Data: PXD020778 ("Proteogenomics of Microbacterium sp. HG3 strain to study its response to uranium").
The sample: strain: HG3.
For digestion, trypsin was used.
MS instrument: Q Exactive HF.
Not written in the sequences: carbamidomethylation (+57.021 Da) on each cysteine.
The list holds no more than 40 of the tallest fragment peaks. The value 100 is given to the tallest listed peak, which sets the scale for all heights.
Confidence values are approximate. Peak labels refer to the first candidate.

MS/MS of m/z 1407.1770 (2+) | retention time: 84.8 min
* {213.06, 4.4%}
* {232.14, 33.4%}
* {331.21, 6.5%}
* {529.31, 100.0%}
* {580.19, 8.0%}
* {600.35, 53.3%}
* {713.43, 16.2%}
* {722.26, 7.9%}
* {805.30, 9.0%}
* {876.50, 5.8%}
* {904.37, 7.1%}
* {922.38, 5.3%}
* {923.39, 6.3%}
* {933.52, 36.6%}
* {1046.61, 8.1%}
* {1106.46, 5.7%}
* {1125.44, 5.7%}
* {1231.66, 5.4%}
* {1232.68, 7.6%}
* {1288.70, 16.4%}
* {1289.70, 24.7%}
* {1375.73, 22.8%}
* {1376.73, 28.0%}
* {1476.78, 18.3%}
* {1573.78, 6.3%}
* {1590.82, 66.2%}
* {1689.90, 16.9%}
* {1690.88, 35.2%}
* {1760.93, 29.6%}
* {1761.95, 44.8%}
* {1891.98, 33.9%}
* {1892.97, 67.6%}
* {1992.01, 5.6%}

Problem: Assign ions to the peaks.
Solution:
232.14,y2
331.21,y3
529.31,y5
600.35,y6
713.43,y7
876.50,y8
933.52,y9
1046.61,y10
1288.70,y13
1375.73,y14
1476.78,y15
1590.82,y16
1689.90,y17
1760.93,y18
1891.98,y19
722.26,b7
922.38,b9
1573.78,y16-NH3
805.30,b8-H2O
904.37,b9-H2O
1106.46,b11-H2O
1289.70,y13 M+1
1376.73,y14 M+1
1761.95,y18 M+1

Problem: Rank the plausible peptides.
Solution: AAYDDADTVMAVNTSGGQIGYLAPTVGR
ID confidence: 99%